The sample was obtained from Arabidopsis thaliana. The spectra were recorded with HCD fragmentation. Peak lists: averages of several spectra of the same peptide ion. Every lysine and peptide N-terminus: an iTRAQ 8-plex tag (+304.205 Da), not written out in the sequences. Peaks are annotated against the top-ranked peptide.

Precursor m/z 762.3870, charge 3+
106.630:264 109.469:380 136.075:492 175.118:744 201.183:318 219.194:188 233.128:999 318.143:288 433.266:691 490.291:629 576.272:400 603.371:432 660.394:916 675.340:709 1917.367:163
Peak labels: [(136.075, "imm(Y)"), (175.118, "y1"), (318.143, "int PYG"), (433.266, "b1"), (490.291, "b2"), (576.272, "y5"), (603.371, "b3"), (660.394, "b4"), (675.340, "y6")]
Top hit: QGLGVGGGTPYGFDVGQSER
Confidence in the match: fairly confident
Theoretical neutral mass: 2284.1391 Da
Matched intensity: 70%
Species: Arabidopsis thaliana